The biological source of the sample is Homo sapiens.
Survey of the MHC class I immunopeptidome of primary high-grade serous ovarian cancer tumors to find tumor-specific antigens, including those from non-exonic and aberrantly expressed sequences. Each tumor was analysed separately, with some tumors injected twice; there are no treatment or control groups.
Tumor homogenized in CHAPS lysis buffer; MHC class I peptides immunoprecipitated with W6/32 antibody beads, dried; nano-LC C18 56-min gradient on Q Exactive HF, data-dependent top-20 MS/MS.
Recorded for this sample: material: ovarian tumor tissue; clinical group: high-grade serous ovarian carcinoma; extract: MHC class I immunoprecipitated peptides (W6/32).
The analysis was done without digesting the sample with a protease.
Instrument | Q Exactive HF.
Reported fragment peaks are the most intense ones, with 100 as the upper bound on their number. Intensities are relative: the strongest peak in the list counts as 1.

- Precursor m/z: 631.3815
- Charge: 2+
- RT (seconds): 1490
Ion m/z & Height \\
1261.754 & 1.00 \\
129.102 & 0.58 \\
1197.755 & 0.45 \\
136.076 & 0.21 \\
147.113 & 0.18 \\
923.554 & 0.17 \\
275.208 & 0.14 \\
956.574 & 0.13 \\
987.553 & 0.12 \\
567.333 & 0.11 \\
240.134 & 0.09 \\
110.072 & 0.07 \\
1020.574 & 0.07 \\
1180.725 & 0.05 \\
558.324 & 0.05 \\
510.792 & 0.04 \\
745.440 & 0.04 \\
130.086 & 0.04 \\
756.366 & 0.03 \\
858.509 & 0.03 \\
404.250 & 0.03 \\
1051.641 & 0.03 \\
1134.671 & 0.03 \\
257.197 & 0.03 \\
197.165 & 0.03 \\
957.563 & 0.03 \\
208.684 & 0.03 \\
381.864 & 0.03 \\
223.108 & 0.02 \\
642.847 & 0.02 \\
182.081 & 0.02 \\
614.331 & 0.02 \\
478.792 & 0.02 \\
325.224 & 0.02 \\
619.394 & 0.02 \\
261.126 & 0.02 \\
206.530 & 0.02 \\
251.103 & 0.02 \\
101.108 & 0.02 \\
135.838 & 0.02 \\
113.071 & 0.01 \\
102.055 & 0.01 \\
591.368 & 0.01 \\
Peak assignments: 101.108 a1 | 102.055 E immonium | 129.102 y1-H2O | 130.086 y1-NH3 | 147.113 y1 | 257.197 y2-H2O | 275.208 y2 | 325.224 b3-CH4SO | 404.250 y3 | 478.792 y8-CH4SO²⁺ | 510.792 y8²⁺ | 558.324 b9²⁺ | 567.333 y9²⁺ | 614.331 b5-H2O | 858.509 b7 | 923.554 b8-CH4SO | 956.574 y8-CH4SO | 987.553 b8 | 1020.574 y8 | 1261.754 parent
Possible sequences:
  KIM[+15.9949]KDILEKK | 99%
PTMs: oxidation on M3
Formula: C56H104N14O16S
Calculated monoisotopic mass: 1260.7475 Da
Bonds covered: 5 of 9
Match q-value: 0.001
Organism: Homo sapiens
Observed mass: 1260.748 Da
Order not shown by the fragments: M3-L7